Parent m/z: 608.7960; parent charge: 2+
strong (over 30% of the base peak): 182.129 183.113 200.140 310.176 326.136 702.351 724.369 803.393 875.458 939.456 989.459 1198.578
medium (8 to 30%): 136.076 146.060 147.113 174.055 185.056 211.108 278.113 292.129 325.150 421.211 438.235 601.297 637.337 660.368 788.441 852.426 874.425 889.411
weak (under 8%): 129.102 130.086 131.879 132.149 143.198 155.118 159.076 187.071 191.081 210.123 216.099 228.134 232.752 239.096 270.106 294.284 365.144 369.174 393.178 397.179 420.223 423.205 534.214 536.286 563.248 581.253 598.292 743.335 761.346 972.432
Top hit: QVDATTYQYK
How sure: 99%
Not ruled out: none
Chemical formula: C54H81N13O19 | Calculated monoisotopic mass: 1215.5772 Da | Explained intensity: 49% | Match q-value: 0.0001 | Order taken from the database: Q1-V2
Peak annotations: 147.11 is y1, 310.18 is y2, 438.24 is y3, 601.30 is y4, 702.35 is y5, 803.39 is y6, 874.43 is y7, 989.46 is y8, 228.13 is b2, 129.10 is y1-H2O, 130.09 is y1-NH3, 420.22 is y3-H2O, 421.21 is y3-NH3, 972.43 is y8-NH3, 210.12 is b2-H2O, 211.11 is b2-NH3, 325.15 is b3-H2O, 326.14 is b3-NH3, 761.35 is b7-H2O, 889.41 is b8-H2O, 200.14 is a2, 159.08 is int. DA-CO, 187.07 is int. DA, 292.13 is int. YQ, 393.18 is int. TYQ, 136.08 is imm. Y

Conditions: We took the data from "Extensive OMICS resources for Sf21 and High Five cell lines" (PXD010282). Species in the dataset: Spodoptera frugiperda and Trichoplusia ni. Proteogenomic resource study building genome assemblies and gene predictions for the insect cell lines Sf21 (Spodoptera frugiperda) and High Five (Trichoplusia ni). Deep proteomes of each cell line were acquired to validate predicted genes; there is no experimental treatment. Sample conditions: strain: High Five; material: cells; extract: tryptic peptides, high pH reversed-phase prefractionated; method: MaxQuant Andromeda peak list, HCD FTMS. Protease for the digest: trypsin. These are deconvoluted peaks, so an ion of higher charge, the precursor included, can appear at its 1+ m/z.